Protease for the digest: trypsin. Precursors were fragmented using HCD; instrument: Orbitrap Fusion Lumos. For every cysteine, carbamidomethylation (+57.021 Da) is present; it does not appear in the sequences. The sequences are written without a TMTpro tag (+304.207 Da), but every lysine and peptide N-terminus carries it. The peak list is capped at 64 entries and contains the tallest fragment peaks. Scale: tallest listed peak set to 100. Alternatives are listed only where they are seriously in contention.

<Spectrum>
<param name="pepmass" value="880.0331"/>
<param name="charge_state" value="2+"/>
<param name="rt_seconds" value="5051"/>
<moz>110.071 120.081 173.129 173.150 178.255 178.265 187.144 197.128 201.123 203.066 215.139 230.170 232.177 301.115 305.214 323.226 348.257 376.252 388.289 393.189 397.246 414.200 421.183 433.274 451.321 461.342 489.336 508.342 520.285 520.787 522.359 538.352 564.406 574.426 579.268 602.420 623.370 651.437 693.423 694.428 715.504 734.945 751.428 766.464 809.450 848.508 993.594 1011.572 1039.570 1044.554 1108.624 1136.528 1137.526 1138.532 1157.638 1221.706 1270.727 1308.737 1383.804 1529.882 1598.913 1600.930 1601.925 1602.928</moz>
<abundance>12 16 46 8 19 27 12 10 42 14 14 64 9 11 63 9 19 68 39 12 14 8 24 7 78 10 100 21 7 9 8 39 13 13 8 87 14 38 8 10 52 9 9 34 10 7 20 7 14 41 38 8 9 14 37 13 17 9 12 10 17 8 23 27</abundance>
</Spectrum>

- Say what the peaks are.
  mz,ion
451.321,y1 +K
538.352,y2 +S
651.437,y3 +L
766.464,y4 +D
1044.554,y6 +YD
1157.638,y7 +I
1270.727,y8 +I
1383.804,y9 +L
376.252,b1 +A
489.336,b2 +L
602.420,b3 +I
715.504,b4 +I
993.594,b6 +YD
1108.624,b7 +D
1221.706,b8 +L
1308.737,b9 +S
348.257,a1
461.342,a2
574.426,a3
173.129,internal LS-CO
201.123,internal LS
305.214,tag ion

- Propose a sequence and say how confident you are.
  1) ALIIYDDLSK - 99%

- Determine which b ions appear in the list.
  b1, b2, b3, b4, b6, b7, b8 and b9.